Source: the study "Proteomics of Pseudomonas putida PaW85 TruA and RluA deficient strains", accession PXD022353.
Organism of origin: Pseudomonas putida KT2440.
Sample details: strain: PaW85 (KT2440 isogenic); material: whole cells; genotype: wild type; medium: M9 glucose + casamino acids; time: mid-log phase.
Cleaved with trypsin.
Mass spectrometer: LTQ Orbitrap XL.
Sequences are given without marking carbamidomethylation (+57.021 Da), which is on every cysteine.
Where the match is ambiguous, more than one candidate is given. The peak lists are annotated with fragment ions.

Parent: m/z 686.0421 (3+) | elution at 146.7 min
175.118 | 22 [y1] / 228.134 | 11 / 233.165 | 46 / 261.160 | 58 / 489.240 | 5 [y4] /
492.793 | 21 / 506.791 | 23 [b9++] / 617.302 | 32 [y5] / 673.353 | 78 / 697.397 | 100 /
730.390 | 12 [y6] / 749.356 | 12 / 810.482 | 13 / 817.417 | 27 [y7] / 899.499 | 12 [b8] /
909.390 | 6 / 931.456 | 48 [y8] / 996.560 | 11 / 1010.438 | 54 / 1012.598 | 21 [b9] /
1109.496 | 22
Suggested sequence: KLDRTDIGILNSLQENAR (prob. 90%)
Calculated mass: 2055.1073 Da; Matched intensity: 32%; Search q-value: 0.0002; Measured neutral mass: 2055.104 Da; Order not fixed by the main ion series: K1-G8, E15-A17